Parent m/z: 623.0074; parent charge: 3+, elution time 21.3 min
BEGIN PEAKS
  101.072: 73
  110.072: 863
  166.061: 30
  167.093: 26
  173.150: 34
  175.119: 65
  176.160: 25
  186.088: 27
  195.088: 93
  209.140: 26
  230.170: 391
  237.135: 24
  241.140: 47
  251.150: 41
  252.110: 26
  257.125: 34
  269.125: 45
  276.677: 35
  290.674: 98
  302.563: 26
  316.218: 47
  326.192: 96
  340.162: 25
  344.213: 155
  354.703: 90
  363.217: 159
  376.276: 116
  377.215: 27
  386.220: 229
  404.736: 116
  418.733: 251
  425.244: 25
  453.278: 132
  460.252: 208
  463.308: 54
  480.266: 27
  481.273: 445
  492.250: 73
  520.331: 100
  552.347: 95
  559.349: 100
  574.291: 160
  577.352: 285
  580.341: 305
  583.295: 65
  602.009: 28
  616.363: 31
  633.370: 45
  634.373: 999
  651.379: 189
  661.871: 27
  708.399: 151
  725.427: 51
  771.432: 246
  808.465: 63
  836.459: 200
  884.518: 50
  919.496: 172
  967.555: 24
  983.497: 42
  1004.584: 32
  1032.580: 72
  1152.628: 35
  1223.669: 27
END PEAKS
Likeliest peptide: (tmt)-NHVAGQM(ox)LHGGGSK(tmt)
Match probability: 0.99
Other possibilities: none
Backbone bonds with an ion: 13 of 13
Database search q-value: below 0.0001
Measured neutral mass: 1866.000 Da
Fragment matches:
mz,ion
101.072,imm. Q
110.072,imm. H
167.093,internal-HG-28
186.088,internal-GQ
195.088,internal-HG
209.140,internal-HV-28
230.170,tag ion
237.135,internal-HV
241.140,b2^2+
251.150,internal-LH
252.110,internal-HGG
257.125,internal-AGQ
290.674,b3^2+
316.218,a1
326.192,b4^2+
344.213,b1
354.703,b5^2+
376.276,y1
377.215,y6-18^2+
386.220,y6^2+
418.733,b6^2+
453.278,a2
463.308,y2
481.273,b2
492.250,b7^2+
520.331,y3
552.347,a3
577.352,y4
580.341,b3
616.363,y5-18
633.370,b4-18
634.373,y5
651.379,b4
708.399,b5
771.432,y6
808.465,a6
836.459,b6
884.518,y7
919.496,b7-64
967.555,y8-64
983.497,b7
1032.580,b8-64
1152.628,y10-64
1223.669,y11-64

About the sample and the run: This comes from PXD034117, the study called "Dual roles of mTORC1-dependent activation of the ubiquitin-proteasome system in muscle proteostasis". Source species: Mus musculus. Sample details: material: skeletal muscle. Enzymatic digestion was performed using trypsin. Data were collected on Q Exactive HF.